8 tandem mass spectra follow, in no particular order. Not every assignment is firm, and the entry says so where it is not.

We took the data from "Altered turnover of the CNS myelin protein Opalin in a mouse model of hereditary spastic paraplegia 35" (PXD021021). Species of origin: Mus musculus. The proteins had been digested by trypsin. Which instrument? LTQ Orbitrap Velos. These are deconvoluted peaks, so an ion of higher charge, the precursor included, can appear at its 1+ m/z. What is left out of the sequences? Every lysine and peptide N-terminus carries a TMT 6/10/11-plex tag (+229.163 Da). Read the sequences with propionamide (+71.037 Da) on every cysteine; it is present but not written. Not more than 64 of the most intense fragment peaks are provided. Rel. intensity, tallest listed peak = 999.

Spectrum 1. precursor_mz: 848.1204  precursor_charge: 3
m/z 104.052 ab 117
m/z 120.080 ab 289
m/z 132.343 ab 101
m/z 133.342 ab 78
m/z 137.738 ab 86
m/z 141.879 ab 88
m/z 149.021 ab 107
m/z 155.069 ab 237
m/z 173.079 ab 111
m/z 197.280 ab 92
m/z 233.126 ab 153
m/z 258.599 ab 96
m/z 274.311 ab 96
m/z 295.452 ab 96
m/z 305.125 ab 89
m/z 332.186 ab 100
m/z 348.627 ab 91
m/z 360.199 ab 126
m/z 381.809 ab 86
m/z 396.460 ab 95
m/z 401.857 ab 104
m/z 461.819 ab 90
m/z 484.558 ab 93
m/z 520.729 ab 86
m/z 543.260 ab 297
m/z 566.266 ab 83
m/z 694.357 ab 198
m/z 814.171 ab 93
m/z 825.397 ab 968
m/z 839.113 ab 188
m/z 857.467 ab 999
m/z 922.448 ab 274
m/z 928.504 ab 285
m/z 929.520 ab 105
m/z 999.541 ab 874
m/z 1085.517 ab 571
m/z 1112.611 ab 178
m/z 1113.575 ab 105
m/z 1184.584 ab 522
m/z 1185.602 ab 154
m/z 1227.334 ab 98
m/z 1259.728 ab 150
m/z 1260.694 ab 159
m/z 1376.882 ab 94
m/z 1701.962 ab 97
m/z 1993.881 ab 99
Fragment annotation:
y7	857.467
y8	928.504
y9	999.541
b4	694.357
b5	825.397
b6	922.448
b7	1085.517
b8	1184.584
imm(M)	104.052
imm(F)	120.080
Candidates:
* TSEFMPYVVFIAAPELETLR | high, 90%
Cleavages seen: 8 of 19

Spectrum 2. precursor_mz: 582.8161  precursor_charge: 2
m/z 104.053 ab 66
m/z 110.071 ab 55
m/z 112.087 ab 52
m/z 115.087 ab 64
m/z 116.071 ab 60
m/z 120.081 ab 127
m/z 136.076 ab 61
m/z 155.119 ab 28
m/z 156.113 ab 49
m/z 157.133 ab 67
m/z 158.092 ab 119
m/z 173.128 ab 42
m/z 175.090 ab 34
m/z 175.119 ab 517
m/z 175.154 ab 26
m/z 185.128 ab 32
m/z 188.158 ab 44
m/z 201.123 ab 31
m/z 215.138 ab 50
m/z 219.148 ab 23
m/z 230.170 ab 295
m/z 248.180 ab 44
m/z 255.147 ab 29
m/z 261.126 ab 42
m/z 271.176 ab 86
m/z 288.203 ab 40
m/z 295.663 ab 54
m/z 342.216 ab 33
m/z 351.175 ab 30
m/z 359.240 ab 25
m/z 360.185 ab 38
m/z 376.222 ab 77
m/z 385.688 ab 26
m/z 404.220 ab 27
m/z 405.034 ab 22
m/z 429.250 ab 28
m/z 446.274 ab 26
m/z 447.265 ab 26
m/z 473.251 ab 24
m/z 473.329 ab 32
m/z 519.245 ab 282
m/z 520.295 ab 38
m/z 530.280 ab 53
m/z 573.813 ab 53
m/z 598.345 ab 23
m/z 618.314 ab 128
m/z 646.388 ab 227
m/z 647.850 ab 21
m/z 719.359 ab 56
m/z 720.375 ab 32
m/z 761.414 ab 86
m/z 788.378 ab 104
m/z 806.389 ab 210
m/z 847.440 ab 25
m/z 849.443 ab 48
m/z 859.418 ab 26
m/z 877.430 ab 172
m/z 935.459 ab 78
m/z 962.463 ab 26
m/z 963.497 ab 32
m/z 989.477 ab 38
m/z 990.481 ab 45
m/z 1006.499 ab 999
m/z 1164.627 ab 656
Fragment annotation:
y1	175.119
y2	288.203
y3	359.240
y4	446.274
y6	646.388
y7	761.414
b1	404.220
b2	519.245
b3	618.314
b4	719.359
b5	806.389
b6	877.430
y1-NH3	158.092
y2-NH3	271.176
y3-NH3	342.216
y4-NH3	429.250
b5-H2O	788.378
b6-H2O	859.418
a1	376.222
precursor-H2O++	573.813
precursor	1164.627
imm(R-NH3)	112.087
cleaved tag	230.170
Candidates:
* CDVTSALR | very high, 99%
Cleavages seen: 7 of 7

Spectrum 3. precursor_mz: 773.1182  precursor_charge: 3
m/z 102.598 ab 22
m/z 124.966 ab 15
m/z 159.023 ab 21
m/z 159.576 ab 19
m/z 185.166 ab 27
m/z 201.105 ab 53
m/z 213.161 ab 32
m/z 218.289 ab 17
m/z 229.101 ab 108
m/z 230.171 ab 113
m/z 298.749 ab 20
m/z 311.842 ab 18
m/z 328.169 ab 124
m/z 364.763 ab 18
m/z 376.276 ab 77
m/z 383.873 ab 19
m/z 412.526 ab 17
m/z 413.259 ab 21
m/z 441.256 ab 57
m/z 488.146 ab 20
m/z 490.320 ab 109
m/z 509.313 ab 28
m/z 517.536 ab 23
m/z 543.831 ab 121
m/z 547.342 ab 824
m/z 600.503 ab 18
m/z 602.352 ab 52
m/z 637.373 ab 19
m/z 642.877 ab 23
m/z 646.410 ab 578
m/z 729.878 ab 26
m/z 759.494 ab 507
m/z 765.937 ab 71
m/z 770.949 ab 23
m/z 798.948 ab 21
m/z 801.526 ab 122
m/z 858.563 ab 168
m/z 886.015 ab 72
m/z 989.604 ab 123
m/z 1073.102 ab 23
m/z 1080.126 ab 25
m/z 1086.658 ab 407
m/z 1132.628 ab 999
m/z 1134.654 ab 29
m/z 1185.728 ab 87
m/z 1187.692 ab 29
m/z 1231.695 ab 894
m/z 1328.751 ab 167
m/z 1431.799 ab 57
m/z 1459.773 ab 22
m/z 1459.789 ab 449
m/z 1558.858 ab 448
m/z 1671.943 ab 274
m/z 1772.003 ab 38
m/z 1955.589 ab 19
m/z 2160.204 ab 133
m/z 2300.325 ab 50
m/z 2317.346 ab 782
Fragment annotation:
y1	376.276
y2	490.320
y3	547.342
y4	646.410
y5	759.494
y6	858.563
y7	989.604
y8	1086.658
y8++	543.831
y9	1185.728
b3	801.526
b6	1132.628
b7	1231.695
b8	1328.751
b9	1459.789
b10	1558.858
b11	1671.943
b12++	886.015
a9	1431.799
precursor	2317.346
internal-VL-CO	185.166
internal-PM-CO	201.105
internal-VL	213.161
internal-PM	229.101
internal-VPM	328.169
internal-PMVL	441.256
cleaved tag	230.171
Candidates:
* VKDSEDVPMVLVGNK | very high, 99%
Cleavages seen: 10 of 14

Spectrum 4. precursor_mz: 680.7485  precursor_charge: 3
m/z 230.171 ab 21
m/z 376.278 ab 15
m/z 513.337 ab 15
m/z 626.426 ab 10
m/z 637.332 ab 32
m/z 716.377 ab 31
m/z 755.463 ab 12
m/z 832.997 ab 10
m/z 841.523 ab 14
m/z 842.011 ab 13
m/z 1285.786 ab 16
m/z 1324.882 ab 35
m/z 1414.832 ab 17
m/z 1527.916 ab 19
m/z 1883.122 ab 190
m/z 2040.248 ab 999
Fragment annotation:
y1	376.278
y2	513.337
y3	626.426
y4	755.463
y7	1324.882
y10++	841.523
b4	716.377
b7	1285.786
b8	1414.832
b9	1527.916
b10++	832.997
precursor	2040.248
cleaved tag	230.171
Candidates:
* ELEDKVIELHK | high, 90%
Cleavages seen: 6 of 10

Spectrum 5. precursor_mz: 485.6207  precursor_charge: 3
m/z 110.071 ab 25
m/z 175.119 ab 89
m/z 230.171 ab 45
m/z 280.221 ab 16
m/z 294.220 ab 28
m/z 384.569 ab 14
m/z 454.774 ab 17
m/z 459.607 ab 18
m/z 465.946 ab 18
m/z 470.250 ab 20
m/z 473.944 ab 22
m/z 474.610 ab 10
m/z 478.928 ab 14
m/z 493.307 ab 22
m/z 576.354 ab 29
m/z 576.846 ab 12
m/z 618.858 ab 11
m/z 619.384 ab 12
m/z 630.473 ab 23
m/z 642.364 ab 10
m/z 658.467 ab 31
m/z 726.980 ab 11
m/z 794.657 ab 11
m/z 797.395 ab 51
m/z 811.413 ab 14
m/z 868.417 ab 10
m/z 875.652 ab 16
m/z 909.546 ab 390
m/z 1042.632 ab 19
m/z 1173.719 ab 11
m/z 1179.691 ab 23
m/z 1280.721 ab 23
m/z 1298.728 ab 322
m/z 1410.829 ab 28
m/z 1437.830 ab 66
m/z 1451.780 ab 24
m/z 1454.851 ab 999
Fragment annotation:
y1	175.119
y4	470.250
y7	797.395
y8	868.417
b1++	294.220
b2	658.467
b5++	493.307
b6	1042.632
b7	1179.691
b8	1280.721
a2	630.473
precursor	1454.851
imm(H)	110.071
cleaved tag	230.171
Candidates:
* KAPTEGHTR | high, 90%
Cleavages seen: 6 of 8

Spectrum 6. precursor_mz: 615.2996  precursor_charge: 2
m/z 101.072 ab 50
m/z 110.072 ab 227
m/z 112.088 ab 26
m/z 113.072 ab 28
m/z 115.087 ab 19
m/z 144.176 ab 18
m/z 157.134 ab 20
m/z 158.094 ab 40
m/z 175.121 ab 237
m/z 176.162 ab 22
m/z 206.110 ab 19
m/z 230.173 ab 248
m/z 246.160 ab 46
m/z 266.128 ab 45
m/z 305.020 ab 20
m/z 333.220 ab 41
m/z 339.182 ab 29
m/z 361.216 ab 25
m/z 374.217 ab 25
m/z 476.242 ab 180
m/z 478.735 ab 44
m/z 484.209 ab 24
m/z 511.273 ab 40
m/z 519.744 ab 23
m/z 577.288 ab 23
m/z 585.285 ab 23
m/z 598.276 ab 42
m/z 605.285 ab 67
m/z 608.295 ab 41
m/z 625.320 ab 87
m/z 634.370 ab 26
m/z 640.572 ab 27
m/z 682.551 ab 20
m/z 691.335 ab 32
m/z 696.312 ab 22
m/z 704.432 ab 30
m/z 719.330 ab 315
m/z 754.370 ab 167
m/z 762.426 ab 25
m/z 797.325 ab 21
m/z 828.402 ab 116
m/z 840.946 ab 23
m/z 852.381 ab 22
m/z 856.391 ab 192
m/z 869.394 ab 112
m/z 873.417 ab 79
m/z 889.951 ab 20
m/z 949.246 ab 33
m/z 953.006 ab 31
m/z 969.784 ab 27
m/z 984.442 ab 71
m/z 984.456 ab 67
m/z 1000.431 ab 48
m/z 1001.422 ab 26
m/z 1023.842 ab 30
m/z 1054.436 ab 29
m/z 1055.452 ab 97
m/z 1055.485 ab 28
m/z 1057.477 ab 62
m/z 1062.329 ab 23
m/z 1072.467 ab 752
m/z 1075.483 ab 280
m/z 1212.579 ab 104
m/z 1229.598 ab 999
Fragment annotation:
y1	175.121
y2	246.160
y3	374.217
y4	511.273
y5	625.320
y6	754.370
y7	869.394
b1	361.216
b2	476.242
b3	605.285
b4	719.330
b5	856.391
b6	984.442
b7	1055.485
y1-NH3	158.094
y5-NH3	608.295
b6-NH3++	484.209
a1	333.220
a3	577.288
a4	691.335
precursor	1229.598
imm(Q)	101.072
imm(H)	110.072
imm(R-NH3)	112.088
cleaved tag	230.173
Candidates:
* MDENHQAR | very high, 99%
Cleavages seen: 7 of 7

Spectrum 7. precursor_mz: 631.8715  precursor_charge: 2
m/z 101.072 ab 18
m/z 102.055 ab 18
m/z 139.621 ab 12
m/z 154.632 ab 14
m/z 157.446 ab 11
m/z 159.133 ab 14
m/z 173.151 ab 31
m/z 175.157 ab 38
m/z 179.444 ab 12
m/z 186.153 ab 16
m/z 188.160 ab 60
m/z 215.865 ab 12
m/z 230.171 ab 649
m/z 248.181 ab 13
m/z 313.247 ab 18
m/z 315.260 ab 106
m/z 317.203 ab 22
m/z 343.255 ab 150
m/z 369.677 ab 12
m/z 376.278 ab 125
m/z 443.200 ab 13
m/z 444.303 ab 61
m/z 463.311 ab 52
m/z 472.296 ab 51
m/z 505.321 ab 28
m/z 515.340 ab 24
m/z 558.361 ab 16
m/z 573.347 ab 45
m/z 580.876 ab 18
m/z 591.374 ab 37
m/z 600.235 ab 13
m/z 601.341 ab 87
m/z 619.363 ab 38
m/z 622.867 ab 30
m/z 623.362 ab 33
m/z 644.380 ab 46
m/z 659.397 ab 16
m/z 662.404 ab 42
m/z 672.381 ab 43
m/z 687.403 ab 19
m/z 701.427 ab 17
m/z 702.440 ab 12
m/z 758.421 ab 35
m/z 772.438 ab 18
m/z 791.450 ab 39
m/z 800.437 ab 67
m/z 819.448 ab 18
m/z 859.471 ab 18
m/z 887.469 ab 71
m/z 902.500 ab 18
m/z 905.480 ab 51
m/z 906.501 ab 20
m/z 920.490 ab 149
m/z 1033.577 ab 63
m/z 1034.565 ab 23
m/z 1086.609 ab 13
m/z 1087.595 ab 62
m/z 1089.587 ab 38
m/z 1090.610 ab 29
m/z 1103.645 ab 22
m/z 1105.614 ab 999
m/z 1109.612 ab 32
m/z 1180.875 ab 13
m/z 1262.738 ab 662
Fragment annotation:
y1	376.278
y2	463.311
y3	591.374
y4	662.404
y5	791.450
y6	920.490
b1	343.255
b2	472.296
b3	601.341
b4	672.381
b5	800.437
b6	887.469
a1	315.260
a2	444.303
a3	573.347
a4	644.380
a5	772.438
a6	859.471
precursor-H2O++	622.867
precursor-NH3++	623.362
precursor	1262.738
imm(Q)	101.072
imm(E)	102.055
cleaved tag	230.171
Candidates:
* LEEAQSK | very high, 99%
Cleavages seen: 6 of 6

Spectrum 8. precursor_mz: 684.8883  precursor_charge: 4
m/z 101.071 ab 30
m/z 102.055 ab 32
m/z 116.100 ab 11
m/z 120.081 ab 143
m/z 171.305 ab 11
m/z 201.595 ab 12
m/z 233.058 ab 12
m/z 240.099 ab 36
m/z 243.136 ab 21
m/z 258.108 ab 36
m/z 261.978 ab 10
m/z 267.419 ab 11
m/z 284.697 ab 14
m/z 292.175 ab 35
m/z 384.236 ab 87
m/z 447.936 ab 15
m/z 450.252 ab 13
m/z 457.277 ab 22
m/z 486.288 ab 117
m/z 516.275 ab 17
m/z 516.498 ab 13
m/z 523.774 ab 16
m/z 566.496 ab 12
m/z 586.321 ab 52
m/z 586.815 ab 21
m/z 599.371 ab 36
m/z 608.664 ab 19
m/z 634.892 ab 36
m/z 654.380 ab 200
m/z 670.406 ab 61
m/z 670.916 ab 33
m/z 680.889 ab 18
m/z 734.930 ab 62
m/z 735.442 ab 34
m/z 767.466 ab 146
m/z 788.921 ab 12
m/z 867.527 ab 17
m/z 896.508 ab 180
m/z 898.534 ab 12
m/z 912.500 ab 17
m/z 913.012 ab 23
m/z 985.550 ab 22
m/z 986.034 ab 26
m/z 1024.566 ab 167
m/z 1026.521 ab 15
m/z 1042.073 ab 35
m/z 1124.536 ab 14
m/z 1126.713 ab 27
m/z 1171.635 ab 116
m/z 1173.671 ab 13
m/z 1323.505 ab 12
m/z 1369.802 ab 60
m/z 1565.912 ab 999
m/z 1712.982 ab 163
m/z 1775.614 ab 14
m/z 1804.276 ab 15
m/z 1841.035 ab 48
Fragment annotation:
b5	767.466
b5++	384.236
b7++	486.288
b16++	985.550
imm(F)	120.081
Candidates:
* LHLSSGFLWDVGLDSLTPALPLR | low, 60%